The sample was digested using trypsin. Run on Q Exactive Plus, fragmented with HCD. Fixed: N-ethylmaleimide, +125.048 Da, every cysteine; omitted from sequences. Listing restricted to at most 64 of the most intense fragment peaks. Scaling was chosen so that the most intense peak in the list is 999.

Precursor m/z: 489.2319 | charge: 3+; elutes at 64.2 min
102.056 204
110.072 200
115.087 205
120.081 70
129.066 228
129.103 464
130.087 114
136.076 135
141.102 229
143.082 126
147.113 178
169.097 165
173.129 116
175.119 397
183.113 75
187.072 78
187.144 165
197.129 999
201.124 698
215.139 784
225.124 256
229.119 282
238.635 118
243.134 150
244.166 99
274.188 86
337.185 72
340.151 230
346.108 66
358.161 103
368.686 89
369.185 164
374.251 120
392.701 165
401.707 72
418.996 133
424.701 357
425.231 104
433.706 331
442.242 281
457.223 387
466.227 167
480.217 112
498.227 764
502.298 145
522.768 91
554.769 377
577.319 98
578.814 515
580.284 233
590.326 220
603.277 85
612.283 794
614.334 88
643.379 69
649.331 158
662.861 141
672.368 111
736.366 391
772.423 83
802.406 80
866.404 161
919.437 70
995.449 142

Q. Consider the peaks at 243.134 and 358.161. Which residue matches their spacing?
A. The residue mass of aspartate (D) is 115.027, which matches the gap of 115.027.

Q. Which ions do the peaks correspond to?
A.
m/z 175.12: y_1
m/z 374.25: y_3
m/z 590.33: y_5
m/z 369.19: y_6 2+
m/z 866.40: y_7
m/z 433.71: y_7 2+
m/z 995.45: y_8
m/z 498.23: y_8 2+
m/z 554.77: y_9 2+
m/z 612.28: y_10 2+
m/z 243.13: b_2
m/z 358.16: b_3
m/z 337.19: y_6-CH4SO 2+
m/z 802.41: y_7-CH4SO
m/z 401.71: y_7-CH4SO 2+
m/z 424.70: y_7-H2O 2+
m/z 466.23: y_8-CH4SO 2+
m/z 522.77: y_9-CH4SO 2+
m/z 580.28: y_10-CH4SO 2+
m/z 603.28: y_10-H2O 2+
m/z 225.12: b_2-H2O
m/z 340.15: b_3-H2O
m/z 102.06: a_1
m/z 215.14: a_2

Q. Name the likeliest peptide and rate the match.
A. {"EIDLEEM[Oxidation]SEAKR": "confident, 99%"}

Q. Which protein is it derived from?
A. Trio (trio, Q7KY09), residues 878 to 889 (not unique: other genes encoding it, 1).

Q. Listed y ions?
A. y1, y3, y5, y6, y7, y8, y9 and y10.